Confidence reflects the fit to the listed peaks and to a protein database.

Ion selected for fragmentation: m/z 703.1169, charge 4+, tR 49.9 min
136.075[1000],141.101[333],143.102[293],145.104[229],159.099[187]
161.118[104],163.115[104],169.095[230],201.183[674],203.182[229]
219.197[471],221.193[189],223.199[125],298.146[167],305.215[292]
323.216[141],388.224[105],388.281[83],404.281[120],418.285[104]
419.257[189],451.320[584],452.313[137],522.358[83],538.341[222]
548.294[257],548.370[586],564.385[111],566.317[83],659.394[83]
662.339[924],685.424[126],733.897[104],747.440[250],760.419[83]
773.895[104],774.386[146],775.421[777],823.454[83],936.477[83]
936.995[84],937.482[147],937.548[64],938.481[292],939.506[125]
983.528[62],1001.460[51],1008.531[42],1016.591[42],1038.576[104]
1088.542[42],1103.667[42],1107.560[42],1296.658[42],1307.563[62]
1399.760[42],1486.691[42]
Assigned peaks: [(451.320, "y(1) +K[+304.2054]"), (548.370, "y(2) +P"), (685.424, "y(3) +H"), (936.477, "y(13)(2+)"), (419.257, "b(2) +[+304.2054]-GG"), (548.294, "b(3) +E"), (662.339, "b(4) +N"), (775.421, "b(5) +I"), (938.481, "b(6) +Y"), (141.101, "internal-PA-CO"), (169.095, "internal-PA"), (136.075, "immonium Y")]
Sequences that fit:
1) [+304.2054]-GGENIYPAELEDFFHTHPK[+304.2054]	90%
Mods: an iTRAQ 8-plex tag on the N-terminus and an iTRAQ 8-plex tag on K19 | Chemical formula: C115[13C]14H189N31[15N]2O37 | Explained intensity: 47% | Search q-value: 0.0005 | Neutral mass: 2808.438 Da

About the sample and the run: The sample derives from Homo sapiens. Sample details: strain: Calu-3; material: cells. The digesting enzyme was trypsin. Recorded on TripleTOF 5600.